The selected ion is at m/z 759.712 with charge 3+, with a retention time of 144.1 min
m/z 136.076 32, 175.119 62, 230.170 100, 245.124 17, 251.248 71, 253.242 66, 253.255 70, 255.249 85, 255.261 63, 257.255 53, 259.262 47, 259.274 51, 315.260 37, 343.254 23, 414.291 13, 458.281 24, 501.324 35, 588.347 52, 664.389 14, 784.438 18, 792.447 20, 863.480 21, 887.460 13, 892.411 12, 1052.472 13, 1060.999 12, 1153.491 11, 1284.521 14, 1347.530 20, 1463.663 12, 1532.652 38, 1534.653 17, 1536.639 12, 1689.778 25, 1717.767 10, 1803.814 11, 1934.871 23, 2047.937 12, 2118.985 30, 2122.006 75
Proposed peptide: [+229.1629]-IASYQALMTC[+57.0215]PSDNVLSR and a sodium ion in place of a proton (+21.982 Da), position not fixed by the fragments
Match probability: 90%
Precursor neutral mass: 2276.114 Da
Matched peaks:
| m/z | ion |
|---|---|
| 175.119 | y1 |
| 588.347 | y5 |
| 1934.871 | y17 |
| 343.254 | b1 |
| 414.291 | b2 |
| 501.324 | b3 |
| 664.389 | b4 |
| 792.447 | b5 |
| 863.480 | b6 |
| 1689.778 | b13 |
| 1803.814 | b14 |
| 245.124 | y2-NH3 |
| 892.411 | y8-NH3 |
| 1153.491 | y10-NH3 |
| 1284.521 | y11-NH3 |
| 315.260 | a1 |
| 136.076 | immonium Y |
| 230.170 | tag ion |

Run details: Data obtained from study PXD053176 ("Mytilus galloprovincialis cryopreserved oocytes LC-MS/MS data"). Species of origin: Mytilus galloprovincialis. Sample conditions: material: oocytes; multiplexed conditions: seawater control, DMSO 1.5 M, ethylene glycol 1.5 M, each cryoprotectant with flash freezing or monitored slow freezing; fraction: 6. Proteolysis: trypsin. The peptides were measured on LTQ Orbitrap Elite.